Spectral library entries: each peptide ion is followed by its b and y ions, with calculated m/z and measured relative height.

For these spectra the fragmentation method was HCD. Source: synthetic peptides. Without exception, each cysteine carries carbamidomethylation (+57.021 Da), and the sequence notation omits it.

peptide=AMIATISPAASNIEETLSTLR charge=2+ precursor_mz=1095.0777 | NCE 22
175.1190 = 71 = y1
203.0849 = 30 = b2
288.2030 = 23 = y2
316.1689 = 110 = b3
387.2061 = 123 = b4
389.2507 = 38 = y3
476.2827 = 116 = y4
488.2537 = 280 = b5
589.3668 = 53 = y5
601.3378 = 358 = b6
688.3698 = 458 = b7
690.4145 = 60 = y6
751.3965 = 78 = y14^2
785.4226 = 34 = b8
794.9125 = 87 = y15^2
819.4570 = 48 = y7
851.4545 = 30 = y16^2
856.4597 = 50 = b9
901.9783 = 104 = y17^2
927.4968 = 43 = b10
937.4969 = 91 = y18^2
948.4996 = 60 = y8
994.0389 = 45 = y19^2
1061.5837 = 37 = y9
1175.6266 = 64 = y10
1241.6559 = 30 = b13
1262.6587 = 209 = y11
1333.6958 = 83 = y12
1404.7329 = 32 = y13
1501.7856 = 999 = y14
1588.8177 = 951 = y15
1701.9017 = 104 = y16
1802.9495 = 55 = y17

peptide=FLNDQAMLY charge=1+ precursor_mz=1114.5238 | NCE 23
261.1598 = 17 = b2
375.2027 = 29 = b3
426.2057 = 16 = y3
490.2296 = 85 = b4
497.2428 = 18 = y4
618.2882 = 219 = b5
625.3014 = 83 = y5
689.3253 = 560 = b6
740.3284 = 24 = y6
820.3658 = 792 = b7
854.3713 = 52 = y7
933.4499 = 999 = b8

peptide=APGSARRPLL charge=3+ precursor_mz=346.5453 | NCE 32
132.1019 = 42 = y1
169.0972 = 13 = b2
245.1860 = 13 = y2
342.2387 = 33 = y3
363.2427 = 12 = y6^2
406.7587 = 56 = y7^2
435.2694 = 999 = y8^2
483.7958 = 446 = y9^2
498.3398 = 38 = y4

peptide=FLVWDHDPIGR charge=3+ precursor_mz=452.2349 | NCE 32
175.1190 = 84 = y1
261.1598 = 231 = b2
347.6852 = 461 = y6^2
405.1987 = 162 = y7^2
442.2773 = 999 = y4
498.2383 = 364 = y8^2
547.7725 = 211 = y9^2
557.3042 = 215 = y5
694.3631 = 351 = y6
809.3900 = 331 = y7

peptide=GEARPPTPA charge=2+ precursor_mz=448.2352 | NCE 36
187.0713 = 125 = b2
187.1077 = 999 = y2
256.1348 = 90 = b5^2
258.1085 = 18 = b3
288.1554 = 10 = y3
304.6612 = 29 = b6^2
355.1850 = 14 = b7^2
414.2096 = 296 = b4
482.2609 = 68 = y5
511.2623 = 30 = b5
638.3621 = 63 = y6

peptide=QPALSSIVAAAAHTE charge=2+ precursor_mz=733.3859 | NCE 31
148.0604 = 168 = y1
226.1186 = 95 = b2
249.1081 = 88 = y2
297.1557 = 157 = b3
386.1670 = 812 = y3
457.2041 = 343 = y4
528.2413 = 365 = y5
599.2784 = 399 = y6
659.8593 = 56 = b14^2
669.3566 = 91 = y14^2
670.3155 = 780 = y7
769.3839 = 999 = y8
882.4680 = 341 = y9
969.5000 = 695 = y10
1056.5320 = 816 = y11
1169.6161 = 67 = y12
1240.6532 = 125 = y13

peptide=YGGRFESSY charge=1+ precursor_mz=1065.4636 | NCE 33
182.0812 = 27 = y1
221.0921 = 39 = b2
269.1132 = 29 = y2
278.1135 = 27 = b3
356.1452 = 22 = y3
434.2146 = 286 = b4
581.2831 = 45 = b5
632.2562 = 19 = y5
710.3256 = 247 = b6
788.3574 = 23 = y6
797.3577 = 40 = b7
845.3788 = 43 = y7
884.3897 = 118 = b8
902.4003 = 999 = y8

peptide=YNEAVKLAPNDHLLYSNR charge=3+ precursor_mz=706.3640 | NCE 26
175.1190 = 40 = y1
278.1135 = 320 = b2
289.1619 = 17 = y2
376.1939 = 94 = y3
407.1561 = 211 = b3
451.7458 = 203 = y7^2
478.1932 = 219 = b4
509.2592 = 51 = y8^2
539.2573 = 330 = y4
566.2807 = 21 = y9^2
577.2617 = 156 = b5
614.8071 = 549 = y10^2
650.3256 = 418 = y11^2
652.3413 = 999 = y5
676.8333 = 445 = b12^2
705.3566 = 26 = b6
706.8677 = 495 = y12^2
733.3754 = 378 = b13^2
765.4254 = 383 = y6
770.9152 = 625 = y13^2
789.9174 = 157 = b14^2
818.4407 = 102 = b7
820.4493 = 330 = y14^2
855.9680 = 324 = y15^2
871.4490 = 21 = b15^2
889.4778 = 163 = b8
902.4843 = 109 = y7
920.4892 = 238 = y16^2
971.9865 = 16 = b17^2
977.5107 = 81 = y17^2
1017.5112 = 35 = y8
1100.5735 = 15 = b10
1131.5542 = 18 = y9
1215.6005 = 162 = b11
1228.6069 = 140 = y10
1299.6440 = 73 = y11
1412.7281 = 27 = y12